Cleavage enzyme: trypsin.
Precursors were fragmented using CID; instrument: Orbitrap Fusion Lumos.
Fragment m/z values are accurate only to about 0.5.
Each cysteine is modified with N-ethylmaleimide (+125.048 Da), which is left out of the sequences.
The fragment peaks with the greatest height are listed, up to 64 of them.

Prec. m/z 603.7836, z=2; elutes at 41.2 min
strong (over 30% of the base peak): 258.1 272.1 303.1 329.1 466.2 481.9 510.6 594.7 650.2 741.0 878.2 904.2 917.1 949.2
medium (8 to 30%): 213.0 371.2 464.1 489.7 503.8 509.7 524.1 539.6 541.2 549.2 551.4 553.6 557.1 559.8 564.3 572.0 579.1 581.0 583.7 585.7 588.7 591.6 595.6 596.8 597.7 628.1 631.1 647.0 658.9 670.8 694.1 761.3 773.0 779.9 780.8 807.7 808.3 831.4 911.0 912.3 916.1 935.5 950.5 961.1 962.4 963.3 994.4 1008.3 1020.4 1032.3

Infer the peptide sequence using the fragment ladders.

The precursor at m/z 603.7836 with charge 2+ has a neutral mass of 1205.553 Da.

The y-ion series, read from the C-terminus, with a start of 19.018 (water plus a proton):
y? 303.1: +284.1 = a gap, perhaps F + H, or H + M(+15.99), or K/Q + R
y? 466.2: +163.1 = Y
y? 579.1: +112.9 = L/I
y? 650.2: +71.1 = A
y? 878.2: +228.0 = C(+125.05)
y? 949.2: +71.0 = A
y? 1020.4: +71.2 = A
Remaining mass between the last y ion and MH+: 186.2 = a gap, perhaps W, or A + D, or E + G, or S + V

b series | from N-terminus | start H+ (1.007):
b? 258.1: +257.1 = a gap, perhaps A + W, or E + K/Q, or R + T
b? 329.1: +71.0 = A
b? 557.1: +228.0 = C(+125.05)
b? 628.1: +71.0 = A
b? 741.0: +112.9 = L/I
b? 904.2: +163.2 = Y
b? 961.1: +56.9 = G
b? 1032.3: +71.2 = A
Subtracting water and the last b ion from MH+: 156.2 = R

These singly charged ions give only part of the sequence: <186.2>AACALYGAR. Read L as L or I.

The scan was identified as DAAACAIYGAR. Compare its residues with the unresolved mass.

DA weighs 186.064, for the gap of 186.2.
Calculated mass 1205.550 Da; observed 1205.553 Da.

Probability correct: 0.99
Identified fragments:
ion	m/z
y3	303.1
y4	466.2
y5	579.1
y6	650.2
y7	878.2
y8	949.2
y9	1020.4
y9(2+)	510.6
b3	258.1
b4	329.1
b5	557.1
b6	628.1
b7	741.0
b8	904.2
b9	961.1
b10	1032.3
prec-H2O(2+)	594.7